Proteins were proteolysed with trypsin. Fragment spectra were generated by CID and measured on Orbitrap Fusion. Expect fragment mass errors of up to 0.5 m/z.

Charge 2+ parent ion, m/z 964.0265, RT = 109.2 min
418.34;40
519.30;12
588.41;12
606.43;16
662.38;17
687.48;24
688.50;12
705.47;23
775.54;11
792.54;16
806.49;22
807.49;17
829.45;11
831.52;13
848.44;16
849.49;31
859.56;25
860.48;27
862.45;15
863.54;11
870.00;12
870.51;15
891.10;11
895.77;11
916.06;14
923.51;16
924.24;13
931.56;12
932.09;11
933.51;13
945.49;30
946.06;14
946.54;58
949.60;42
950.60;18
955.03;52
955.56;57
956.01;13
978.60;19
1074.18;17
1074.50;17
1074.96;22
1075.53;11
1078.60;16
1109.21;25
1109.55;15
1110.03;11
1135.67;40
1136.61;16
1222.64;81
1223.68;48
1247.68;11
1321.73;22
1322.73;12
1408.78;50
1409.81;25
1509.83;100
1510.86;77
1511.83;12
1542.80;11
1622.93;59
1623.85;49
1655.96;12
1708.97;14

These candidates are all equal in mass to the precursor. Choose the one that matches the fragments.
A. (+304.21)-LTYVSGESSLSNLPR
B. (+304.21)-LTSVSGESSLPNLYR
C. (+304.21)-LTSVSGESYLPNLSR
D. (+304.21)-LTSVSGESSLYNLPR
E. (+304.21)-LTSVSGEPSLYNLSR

Candidate D: (+304.21)-LTSVSGESSLYNLPR.

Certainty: very high
Peak identities: 662.38: y5, 775.54: y6, 862.45: y7, 949.60: y8, 1078.60: y9, 1135.67: y10, 1222.64: y11, 1321.73: y12, 1408.78: y13, 1509.83: y14, 418.34: b1, 519.30: b2, 606.43: b3, 705.47: b4, 792.54: b5, 849.49: b6, 978.60: b7, 1542.80: b12, 1655.96: b13, 931.56: y8-18, 588.41: b3-18, 687.48: b4-18, 831.52: b6-18, 1247.68: b10-18, 955.03: precursor-18(2+), 688.50: b4-18 isotope, 950.60: y8 isotope, 1136.61: y10 isotope, 1223.68: y11 isotope, 1322.73: y12 isotope, 1409.81: y13 isotope, 1510.86: y14 isotope